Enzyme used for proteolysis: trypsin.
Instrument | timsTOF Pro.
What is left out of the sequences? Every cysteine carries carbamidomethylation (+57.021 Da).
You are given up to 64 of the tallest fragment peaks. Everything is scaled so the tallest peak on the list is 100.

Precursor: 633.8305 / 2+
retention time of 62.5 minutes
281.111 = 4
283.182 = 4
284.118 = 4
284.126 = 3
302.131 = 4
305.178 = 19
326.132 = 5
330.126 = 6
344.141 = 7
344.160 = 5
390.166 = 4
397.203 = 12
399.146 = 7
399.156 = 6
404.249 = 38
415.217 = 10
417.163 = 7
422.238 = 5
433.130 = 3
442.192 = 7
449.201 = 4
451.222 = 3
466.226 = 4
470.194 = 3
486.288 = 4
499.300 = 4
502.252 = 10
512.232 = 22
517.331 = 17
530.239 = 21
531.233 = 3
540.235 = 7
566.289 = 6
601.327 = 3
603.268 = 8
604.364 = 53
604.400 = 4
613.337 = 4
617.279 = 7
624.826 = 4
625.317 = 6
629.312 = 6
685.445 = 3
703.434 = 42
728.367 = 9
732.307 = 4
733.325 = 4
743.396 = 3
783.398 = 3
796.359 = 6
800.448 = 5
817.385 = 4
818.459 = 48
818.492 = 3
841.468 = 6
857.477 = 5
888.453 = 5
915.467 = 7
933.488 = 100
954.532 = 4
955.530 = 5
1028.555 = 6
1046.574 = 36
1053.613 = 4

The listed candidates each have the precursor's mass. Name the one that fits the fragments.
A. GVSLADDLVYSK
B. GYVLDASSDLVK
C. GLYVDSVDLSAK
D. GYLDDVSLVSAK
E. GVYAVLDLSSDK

Candidate D: GYLDDVSLVSAK. The matched b and y ions number 1 for A, 1 for B, 2 for C, 9 for D and 0 for E.

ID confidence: 99%
Ion assignments:
internal-DVS-H2O 284.13
internal-DVS 302.13
y3 305.18
internal-DDV 330.13
internal-LDD 344.14
y4 404.25
internal-DVSL 415.22
internal-DDVS 417.16
b4 449.20
y5 517.33
y6 604.36
parent-H2O^2+ 624.83
parent-NH3^2+ 625.32
y7 703.43
b7-H2O 732.31
y8-H2O 800.45
y8 818.46
y9-H2O 915.47
y9 933.49
y10-H2O 1028.56
y10 1046.57